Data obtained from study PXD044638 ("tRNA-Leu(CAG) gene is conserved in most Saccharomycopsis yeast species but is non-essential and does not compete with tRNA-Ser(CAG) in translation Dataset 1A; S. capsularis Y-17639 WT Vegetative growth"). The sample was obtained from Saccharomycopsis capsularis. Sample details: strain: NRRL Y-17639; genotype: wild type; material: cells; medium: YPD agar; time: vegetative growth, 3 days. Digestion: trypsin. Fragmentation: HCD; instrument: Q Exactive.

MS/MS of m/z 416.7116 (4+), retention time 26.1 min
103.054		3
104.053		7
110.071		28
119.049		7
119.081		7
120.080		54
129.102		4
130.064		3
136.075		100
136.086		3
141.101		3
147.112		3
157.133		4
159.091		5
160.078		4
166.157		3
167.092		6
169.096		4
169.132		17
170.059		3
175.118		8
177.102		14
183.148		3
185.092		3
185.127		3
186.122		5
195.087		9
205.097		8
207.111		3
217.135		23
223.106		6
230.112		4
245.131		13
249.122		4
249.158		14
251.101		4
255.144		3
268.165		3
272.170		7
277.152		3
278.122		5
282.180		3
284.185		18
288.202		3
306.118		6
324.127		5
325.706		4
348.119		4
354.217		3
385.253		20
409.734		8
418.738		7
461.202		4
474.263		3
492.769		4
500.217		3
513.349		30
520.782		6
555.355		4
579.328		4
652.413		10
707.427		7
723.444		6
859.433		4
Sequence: IMTDYGFEGHPLRK (0.99)
Calculated mass: 1662.8188 Da
Explained intensity: 61%
Bonds covered: 8 of 13
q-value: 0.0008
Precursor neutral mass: 1662.817 Da
What each peak is:
103.054		3 <unassigned>
104.053		7 <Imm-M>
110.071		28 <Imm-H>
119.049		7 <unassigned>
119.081		7 <unassigned>
120.080		54 <Imm-F>
129.102		4 <y1-H2O>
130.064		3 <unassigned>
136.075		100 <Imm-Y>
136.086		3 <unassigned>
141.101		3 <unassigned>
147.112		3 <y1>
157.133		4 <unassigned>
159.091		5 <unassigned>
160.078		4 <unassigned>
166.157		3 <unassigned>
167.092		6 <internal GH-CO>
169.096		4 <unassigned>
169.132		17 <unassigned>
170.059		3 <unassigned>
175.118		8 <unassigned>
177.102		14 <internal GF-CO>
183.148		3 <unassigned>
185.092		3 <unassigned>
185.127		3 <unassigned>
186.122		5 <unassigned>
195.087		9 <internal GH>
205.097		8 <internal GF>
207.111		3 <unassigned>
217.135		23 <a2>
223.106		6 <unassigned>
230.112		4 <unassigned>
245.131		13 <b2>
249.122		4 <unassigned>
249.158		14 <unassigned>
251.101		4 <unassigned>
255.144		3 <unassigned>
268.165		3 <unassigned>
272.170		7 <unassigned>
277.152		3 <unassigned>
278.122		5 <unassigned>
282.180		3 <unassigned>
284.185		18 <unassigned>
288.202		3 <unassigned>
306.118		6 <internal EGH-H2O>
324.127		5 <internal EGH>
325.706		4 <y5²⁺>
348.119		4 <internal MTD>
354.217		3 <y6²⁺>
385.253		20 <unassigned>
409.734		8 <y7-H2O²⁺>
418.738		7 <y7²⁺>
461.202		4 <b4>
474.263		3 <unassigned>
492.769		4 <unassigned>
500.217		3 <unassigned>
513.349		30 <y4>
520.782		6 <y9²⁺>
555.355		4 <unassigned>
579.328		4 <unassigned>
652.413		10 <unassigned>
707.427		7 <y6>
723.444		6 <unassigned>
859.433		4 <unassigned>